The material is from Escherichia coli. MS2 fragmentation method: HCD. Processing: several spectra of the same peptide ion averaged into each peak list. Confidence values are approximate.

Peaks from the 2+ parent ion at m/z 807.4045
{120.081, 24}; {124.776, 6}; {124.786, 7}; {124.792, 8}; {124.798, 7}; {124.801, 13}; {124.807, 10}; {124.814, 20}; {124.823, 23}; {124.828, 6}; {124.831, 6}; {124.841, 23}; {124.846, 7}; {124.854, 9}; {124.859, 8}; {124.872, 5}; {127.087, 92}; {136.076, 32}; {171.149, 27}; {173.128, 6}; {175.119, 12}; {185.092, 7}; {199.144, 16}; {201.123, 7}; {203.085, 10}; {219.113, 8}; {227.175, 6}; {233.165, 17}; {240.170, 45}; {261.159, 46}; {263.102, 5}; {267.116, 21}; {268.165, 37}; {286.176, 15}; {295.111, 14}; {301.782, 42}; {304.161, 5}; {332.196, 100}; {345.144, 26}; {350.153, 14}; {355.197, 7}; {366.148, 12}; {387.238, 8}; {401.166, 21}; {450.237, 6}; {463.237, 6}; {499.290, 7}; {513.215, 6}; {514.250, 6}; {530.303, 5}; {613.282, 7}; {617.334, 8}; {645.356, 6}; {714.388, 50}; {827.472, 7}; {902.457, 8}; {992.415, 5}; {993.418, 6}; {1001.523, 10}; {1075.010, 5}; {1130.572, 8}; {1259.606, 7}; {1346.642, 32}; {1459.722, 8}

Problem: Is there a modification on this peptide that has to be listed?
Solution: Yes, it carries carbamidomethylation on the N-terminus.

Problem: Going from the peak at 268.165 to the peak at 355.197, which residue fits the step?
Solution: The residue matching the gap of 87.032 is serine (S), residue mass 87.032.

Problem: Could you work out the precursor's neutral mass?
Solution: 1612.794 Da, the result of (m/z minus 1.00728) times 2.

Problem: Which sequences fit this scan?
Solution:
1) [Carbamidomethyl]-PLSEEVQEVLEER (very high, 99%)

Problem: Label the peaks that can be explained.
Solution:
y1	175.119
y2	304.161
y5	645.356
y7	902.457
y8	1001.523
y9	1130.572
y10	1259.606
y11	1346.642
y12	1459.722
b2	268.165
b3	355.197
b5	613.282
a1	127.087
a2	240.170

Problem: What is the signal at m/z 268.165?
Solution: The peak at m/z 268.165 comes from b2, that is, the first 2 residues (PL), charge 1+.

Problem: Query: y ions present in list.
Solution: y1, y2, y5, y7, y8, y9, y10, y11 and y12.

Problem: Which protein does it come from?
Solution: Shikimate kinase 2 (aroL, P0A6E1), residues 127 to 139.

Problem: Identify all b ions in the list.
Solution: b2, b3 and b5.